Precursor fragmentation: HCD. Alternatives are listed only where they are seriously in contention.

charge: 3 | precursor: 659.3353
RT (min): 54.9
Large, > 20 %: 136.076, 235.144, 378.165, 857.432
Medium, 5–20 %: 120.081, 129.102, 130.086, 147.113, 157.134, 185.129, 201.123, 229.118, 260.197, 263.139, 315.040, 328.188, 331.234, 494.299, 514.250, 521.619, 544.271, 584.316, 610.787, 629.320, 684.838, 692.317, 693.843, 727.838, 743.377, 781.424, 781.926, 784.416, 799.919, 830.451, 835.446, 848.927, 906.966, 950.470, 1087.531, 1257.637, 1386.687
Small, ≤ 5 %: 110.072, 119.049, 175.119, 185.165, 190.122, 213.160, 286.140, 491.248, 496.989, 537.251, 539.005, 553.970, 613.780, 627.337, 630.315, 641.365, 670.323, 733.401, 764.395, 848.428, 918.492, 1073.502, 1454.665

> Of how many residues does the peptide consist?
The peptide is 17 residues long.

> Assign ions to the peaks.
147.11: y1+ +K; 260.20: y2+ +L; 331.23: y3+ +A; 494.30: y4+ +Y; 641.37: y5+ +F; 835.45: y7+ +GH; 950.47: y8+ +D; 1087.53: y9+ +H; 544.27: y9++; 1257.64: y11+ +GL; 629.32: y11++; 1386.69: y12+ +E; 693.84: y12++; 743.38: y13++ +V; 799.92: y14++ +L; 857.43: y15++ +D; 906.97: y16++ +V; 263.14: b2+ +YV; 378.17: b3+ +D; 491.25: b4+ +L; 129.10: y1-H2O+; 130.09: y1-NH3+; 684.84: y12-H2O++; 848.43: y15-H2O++; 848.93: y15-NH3++; 235.14: a2+; 157.13: internal-AL-CO; 185.13: internal-AL; 185.17: internal-LV-CO; 201.12: internal-DL-CO; 213.16: internal-LV; 229.12: internal-DL; 286.14: internal-VEG; 328.19: internal-VDL; 110.07: Imm-H; 120.08: Imm-F; 136.08: Imm-Y

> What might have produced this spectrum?
YVDLVEGLHDGHFYALK
Certainty: firm

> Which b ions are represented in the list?
b2, b3 and b4.